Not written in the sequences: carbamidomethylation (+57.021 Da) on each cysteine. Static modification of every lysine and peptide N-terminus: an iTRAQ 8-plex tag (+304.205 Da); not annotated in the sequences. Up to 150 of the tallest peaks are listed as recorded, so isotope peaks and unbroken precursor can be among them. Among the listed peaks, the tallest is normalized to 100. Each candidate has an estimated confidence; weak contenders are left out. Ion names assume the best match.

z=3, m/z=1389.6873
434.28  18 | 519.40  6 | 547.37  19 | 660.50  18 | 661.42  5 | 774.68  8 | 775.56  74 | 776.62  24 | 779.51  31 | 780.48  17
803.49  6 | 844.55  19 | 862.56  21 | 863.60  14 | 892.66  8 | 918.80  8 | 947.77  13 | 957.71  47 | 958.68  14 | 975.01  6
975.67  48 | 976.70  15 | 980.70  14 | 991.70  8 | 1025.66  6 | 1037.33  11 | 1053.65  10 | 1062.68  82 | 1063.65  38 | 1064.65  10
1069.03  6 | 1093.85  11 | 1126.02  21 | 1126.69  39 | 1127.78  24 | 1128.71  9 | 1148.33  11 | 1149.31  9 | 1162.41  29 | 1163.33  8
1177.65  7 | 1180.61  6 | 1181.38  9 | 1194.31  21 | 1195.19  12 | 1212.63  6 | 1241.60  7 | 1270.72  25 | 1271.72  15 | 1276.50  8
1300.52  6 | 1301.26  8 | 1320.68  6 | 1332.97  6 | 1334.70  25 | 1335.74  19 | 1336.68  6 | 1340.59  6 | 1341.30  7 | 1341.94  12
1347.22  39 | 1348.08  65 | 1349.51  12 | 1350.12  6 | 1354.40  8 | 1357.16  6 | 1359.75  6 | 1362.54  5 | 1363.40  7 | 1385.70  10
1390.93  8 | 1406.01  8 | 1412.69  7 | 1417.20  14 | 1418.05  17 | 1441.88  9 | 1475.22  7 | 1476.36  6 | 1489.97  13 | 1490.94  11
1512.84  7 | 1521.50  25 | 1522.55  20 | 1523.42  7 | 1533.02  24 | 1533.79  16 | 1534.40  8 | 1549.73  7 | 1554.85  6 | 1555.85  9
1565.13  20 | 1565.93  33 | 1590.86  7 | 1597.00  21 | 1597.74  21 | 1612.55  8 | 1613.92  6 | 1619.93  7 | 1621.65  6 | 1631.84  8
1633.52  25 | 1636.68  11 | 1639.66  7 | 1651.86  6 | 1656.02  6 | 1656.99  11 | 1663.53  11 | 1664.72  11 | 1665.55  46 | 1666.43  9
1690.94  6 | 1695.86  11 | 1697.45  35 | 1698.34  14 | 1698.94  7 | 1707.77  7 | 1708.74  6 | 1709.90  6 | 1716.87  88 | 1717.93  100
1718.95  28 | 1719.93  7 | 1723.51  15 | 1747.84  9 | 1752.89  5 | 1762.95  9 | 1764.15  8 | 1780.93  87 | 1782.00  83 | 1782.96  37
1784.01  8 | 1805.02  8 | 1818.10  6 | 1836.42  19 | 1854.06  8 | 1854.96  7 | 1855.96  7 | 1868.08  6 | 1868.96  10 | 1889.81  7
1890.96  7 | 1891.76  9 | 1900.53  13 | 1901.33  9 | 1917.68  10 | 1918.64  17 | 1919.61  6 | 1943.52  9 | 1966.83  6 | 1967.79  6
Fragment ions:
b1	434.28
a2	519.40
b2	547.37
b3	660.50
b3 iso1	661.42
b4	775.56
b4 iso1	776.62
y7	779.51
y7 iso1	780.48
b5-H2O	844.55
b5	862.56
b5 iso1	863.60
y8	892.66
b6-H2O	957.71
b6-H2O iso1	958.68
b6	975.67
b6 iso1	976.70
y10	1126.69
y10 iso1	1127.78
y21^2	1181.38
b18^2	1194.31
y11	1241.60
b9	1334.70
b9 iso1	1335.74
y25^2	1417.20
y13	1441.88
b24^2	1521.50
y14	1554.85
b25-H2O^2	1555.85
b25^2	1565.13
y28^2	1597.00
b12-H2O	1651.86
y16-H2O	1762.95
y16	1780.93
y16 iso1	1782.00
Candidate peptides:
1. ELLDSLPM[Oxidation]DAYTHGCILHPELTVDSM[Oxidation]IPAYATTR 90%
Modifications: oxidation on M8 and oxidation on M26
Formula: C175[13C]7H288N45[15N]O59S3
Monoisotopic mass: 4166.0317 Da
Mass error: +2.0 ppm
Explained intensity: 34%
Backbone bonds with an ion: 16 of 33
Protein match: Ganglioside-induced differentiation-associated protein 1 (Gdap1, D4A5X7)
Location: 190-223
Measured neutral mass: 4166.040 Da
Residues whose order the peaks leave open: P7-D9, A10-H13, G14-H18, P19-E20, T22-V23, P28-R34

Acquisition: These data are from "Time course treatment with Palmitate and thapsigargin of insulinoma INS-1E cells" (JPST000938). Sample origin: Rattus rattus. Experimental condition: material: INS-1E insulinoma cells; strain: INS-1E. Protease: trypsin. Fragment spectra were generated by CID and measured on LTQ Orbitrap Velos. MS2 resolution: low (0.5 m/z tolerance).